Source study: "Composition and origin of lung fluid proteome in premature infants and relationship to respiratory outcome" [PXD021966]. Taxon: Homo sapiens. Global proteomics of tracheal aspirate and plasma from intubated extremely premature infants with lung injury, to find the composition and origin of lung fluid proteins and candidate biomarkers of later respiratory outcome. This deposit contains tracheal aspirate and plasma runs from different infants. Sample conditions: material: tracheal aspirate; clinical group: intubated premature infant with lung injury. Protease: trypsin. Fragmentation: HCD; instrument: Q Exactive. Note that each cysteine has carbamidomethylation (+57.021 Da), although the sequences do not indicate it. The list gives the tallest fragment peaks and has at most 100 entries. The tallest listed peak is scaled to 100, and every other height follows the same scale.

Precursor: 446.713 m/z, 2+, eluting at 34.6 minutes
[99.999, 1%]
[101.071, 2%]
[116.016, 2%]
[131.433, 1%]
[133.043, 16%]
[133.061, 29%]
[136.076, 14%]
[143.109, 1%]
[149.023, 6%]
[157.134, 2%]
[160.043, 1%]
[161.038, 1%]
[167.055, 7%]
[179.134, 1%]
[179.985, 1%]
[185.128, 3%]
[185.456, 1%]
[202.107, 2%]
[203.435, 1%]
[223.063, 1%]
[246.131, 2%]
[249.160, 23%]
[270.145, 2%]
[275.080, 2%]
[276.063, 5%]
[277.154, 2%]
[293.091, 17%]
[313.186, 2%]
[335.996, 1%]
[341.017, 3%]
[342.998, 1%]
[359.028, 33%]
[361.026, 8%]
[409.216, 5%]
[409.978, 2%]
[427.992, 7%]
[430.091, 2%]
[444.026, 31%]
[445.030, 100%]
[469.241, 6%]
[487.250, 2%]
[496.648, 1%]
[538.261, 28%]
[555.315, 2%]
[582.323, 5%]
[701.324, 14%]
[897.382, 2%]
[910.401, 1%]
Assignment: IAQSSLCN
Confidence in the match: 99%
Other contenders: none found
Monoisotopic mass: 891.4120 Da
Backbone bonds with an ion: 5 of 7
Taxon: Homo sapiens
Observed mass: 891.411 Da
Stretches of unproven order: I1-A2
Fragment annotation:
- y1, 133.06
- y2, 293.09
- b2, 185.13
- b3, 313.19
- b5, 487.25
- y2-H2O, 275.08
- y2-NH3, 276.06
- b5-H2O, 469.24
- b6-H2O, 582.32
- a2, 157.13
- Imm-Q, 101.07
- Imm-C(cam), 133.04